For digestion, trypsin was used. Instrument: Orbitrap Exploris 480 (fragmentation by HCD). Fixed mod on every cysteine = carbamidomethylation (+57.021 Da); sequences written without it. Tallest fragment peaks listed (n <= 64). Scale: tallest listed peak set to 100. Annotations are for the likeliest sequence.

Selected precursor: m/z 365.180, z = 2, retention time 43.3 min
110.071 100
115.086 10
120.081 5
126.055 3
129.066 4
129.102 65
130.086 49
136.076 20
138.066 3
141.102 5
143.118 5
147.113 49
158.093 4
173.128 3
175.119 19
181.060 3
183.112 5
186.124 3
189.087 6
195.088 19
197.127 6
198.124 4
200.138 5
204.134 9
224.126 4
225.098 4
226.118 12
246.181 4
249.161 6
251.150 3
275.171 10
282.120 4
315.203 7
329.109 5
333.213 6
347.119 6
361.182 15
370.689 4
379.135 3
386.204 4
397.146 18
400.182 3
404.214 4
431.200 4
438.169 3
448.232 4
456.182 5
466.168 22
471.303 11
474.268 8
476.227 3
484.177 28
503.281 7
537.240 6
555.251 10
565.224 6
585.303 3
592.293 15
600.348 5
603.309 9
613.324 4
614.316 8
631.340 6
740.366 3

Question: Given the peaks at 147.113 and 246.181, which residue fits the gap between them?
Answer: With a residue mass of 99.068, valine (V) matches the gap of 99.068.

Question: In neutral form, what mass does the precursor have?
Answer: 728.345 Da, found by subtracting 1.00728 from the m/z and multiplying the difference by 2.

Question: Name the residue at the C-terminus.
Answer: K = lysine.

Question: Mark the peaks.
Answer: y1 +K = 147.113 | y2 +V = 246.181 | y3 +S = 333.213 | y6 +GSD = 592.293 | b2 +HG = 195.088 | b3 +S = 282.120 | b4 +D = 397.146 | b5 +S = 484.177 | y1-H2O = 129.102 | y1-NH3 = 130.086 | y3-H2O = 315.203 | b4-H2O = 379.135 | b5-H2O = 466.168 | a5 = 456.182 | int. GSDS = 347.119 | immonium H = 110.071

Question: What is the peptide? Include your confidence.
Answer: HGSDSVK (0.99)